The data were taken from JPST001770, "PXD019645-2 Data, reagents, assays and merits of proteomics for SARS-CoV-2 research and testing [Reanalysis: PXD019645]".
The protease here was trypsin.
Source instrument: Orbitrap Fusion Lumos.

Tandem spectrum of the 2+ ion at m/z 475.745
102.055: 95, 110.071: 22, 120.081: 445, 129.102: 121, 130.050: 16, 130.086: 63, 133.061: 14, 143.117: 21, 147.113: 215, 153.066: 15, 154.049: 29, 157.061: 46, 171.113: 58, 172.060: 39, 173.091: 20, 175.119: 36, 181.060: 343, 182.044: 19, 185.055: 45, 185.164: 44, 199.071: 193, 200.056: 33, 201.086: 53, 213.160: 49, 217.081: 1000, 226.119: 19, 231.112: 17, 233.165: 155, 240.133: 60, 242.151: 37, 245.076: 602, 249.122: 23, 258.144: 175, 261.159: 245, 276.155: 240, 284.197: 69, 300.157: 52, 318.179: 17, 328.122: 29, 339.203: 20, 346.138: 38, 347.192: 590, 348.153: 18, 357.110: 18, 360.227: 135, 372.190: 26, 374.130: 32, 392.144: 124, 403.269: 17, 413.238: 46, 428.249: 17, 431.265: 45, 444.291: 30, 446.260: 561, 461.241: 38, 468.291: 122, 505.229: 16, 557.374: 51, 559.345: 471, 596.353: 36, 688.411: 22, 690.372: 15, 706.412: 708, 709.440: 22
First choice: DEFLVAEK 99%
Chemical formula: C43H67N9O15; Share of listed intensity explained: 81%; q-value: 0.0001; Precursor neutral mass: 949.475 Da; Order taken from the database: D1-E2
Identified fragments:
m/z 147.113: y1
m/z 276.155: y2
m/z 347.192: y3
m/z 446.260: y4
m/z 559.345: y5
m/z 706.412: y6
m/z 245.076: b2
m/z 392.144: b3
m/z 505.229: b4
m/z 129.102: y1-H2O
m/z 130.086: y1-NH3
m/z 258.144: y2-H2O
m/z 428.249: y4-H2O
m/z 374.130: b3-H2O
m/z 217.081: a2
m/z 143.117: internal-VA-CO
m/z 171.113: internal-VA
m/z 173.091: internal-AE-CO
m/z 185.164: internal-LV-CO
m/z 201.086: internal-AE
m/z 213.160: internal-LV
m/z 233.165: internal-FL-CO
m/z 261.159: internal-FL
m/z 284.197: internal-LVA
m/z 300.157: internal-VAE
m/z 360.227: internal-FLV
m/z 413.238: internal-LVAE
m/z 431.265: internal-FLVA
m/z 102.055: immonium E
m/z 120.081: immonium F